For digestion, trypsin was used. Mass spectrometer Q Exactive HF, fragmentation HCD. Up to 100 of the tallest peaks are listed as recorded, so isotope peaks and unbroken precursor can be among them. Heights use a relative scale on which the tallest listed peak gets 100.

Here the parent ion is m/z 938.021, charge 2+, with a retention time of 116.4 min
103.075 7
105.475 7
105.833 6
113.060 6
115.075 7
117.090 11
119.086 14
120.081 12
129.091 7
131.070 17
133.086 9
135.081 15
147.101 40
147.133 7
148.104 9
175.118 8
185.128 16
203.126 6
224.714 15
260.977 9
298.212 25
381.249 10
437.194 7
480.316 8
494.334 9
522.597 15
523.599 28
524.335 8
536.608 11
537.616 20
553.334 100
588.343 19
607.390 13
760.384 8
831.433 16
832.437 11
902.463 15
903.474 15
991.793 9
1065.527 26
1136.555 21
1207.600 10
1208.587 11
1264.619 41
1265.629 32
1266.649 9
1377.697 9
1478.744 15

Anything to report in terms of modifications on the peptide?
None to report.

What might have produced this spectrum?
1. ALLVTLGAAYAAGDTVNVR	99%

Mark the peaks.
- 1264.62: y13
- 1265.63: y13 isotope
- 1065.53: y10
- 298.21: b3
- 1136.56: y11
- 588.34: y5
- 831.43: y8
- 185.13: b2
- 1478.74: y15
- 902.46: y9
- 903.47: y9 isotope
- 832.44: y8 isotope
- 1207.60: y12
- 1377.70: y14
- 760.38: y7
- 480.32: b5-H2O
- 175.12: y1

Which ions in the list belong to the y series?
y1, y5, y7, y8, y9, y10, y11, y12, y13, y14 and y15.